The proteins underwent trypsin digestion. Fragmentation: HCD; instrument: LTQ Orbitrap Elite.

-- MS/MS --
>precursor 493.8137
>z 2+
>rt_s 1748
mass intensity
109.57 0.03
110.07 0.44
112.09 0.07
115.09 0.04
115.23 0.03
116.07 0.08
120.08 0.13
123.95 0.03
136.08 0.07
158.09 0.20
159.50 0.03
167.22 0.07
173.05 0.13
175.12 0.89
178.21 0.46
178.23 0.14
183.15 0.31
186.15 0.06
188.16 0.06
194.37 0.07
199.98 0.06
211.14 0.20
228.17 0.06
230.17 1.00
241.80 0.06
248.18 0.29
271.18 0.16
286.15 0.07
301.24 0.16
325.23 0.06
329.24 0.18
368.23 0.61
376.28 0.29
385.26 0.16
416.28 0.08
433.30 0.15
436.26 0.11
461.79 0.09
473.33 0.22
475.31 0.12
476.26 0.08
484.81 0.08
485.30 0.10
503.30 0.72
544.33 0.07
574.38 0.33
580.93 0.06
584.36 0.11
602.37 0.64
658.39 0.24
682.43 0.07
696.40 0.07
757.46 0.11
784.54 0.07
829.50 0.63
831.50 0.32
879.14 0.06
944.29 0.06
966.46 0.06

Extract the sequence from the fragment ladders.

At charge 2+, a precursor m/z of 493.8137 gives a neutral mass of 985.613 Da.

y ladder from the C-terminus, baseline water + proton = 19.018:
y1 175.12: +156.10 = R
y3 385.26: +210.14 = a gap (could be L/I + P, in either order)
y ion 658.39: +273.13 = a gap (could be C(+57.02) + L/I, or S + W, in either order)
MH+ - last y ion: 328.23 = V with the terminal +229.16

From the N-terminus, the b series, with one proton (1.007) as its origin:
b1 329.24: +328.23 = V with the terminal +229.16
b2 416.28: +87.04 = S
b3 503.30: +87.02 = S
b4 602.37: +99.07 = V
Gap between the last b ion and the whole peptide (MH+, less water): 366.24 = a gap, left open

Partial sequence: (tmt)-VSSV[gap 210.14]R.

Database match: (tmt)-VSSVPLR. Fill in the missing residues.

210.14: PL, 210.137 by calculation
Whole peptide: calculated 985.612 Da, measured 985.613.

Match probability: 0.90
Peak identities: y1 175.12; y3 385.26; y6 658.39; b1 329.24; b2 416.28; b3 503.30; b4 602.37; y1-NH3 158.09; y2-NH3 271.18; y3-NH3 368.23; b4-H2O 584.36; a1 301.24; a3 475.31; a4 574.38; prec-H2O++ 484.81; prec-NH3++ 485.30; immonium R-NH3 112.09; whole tag 230.17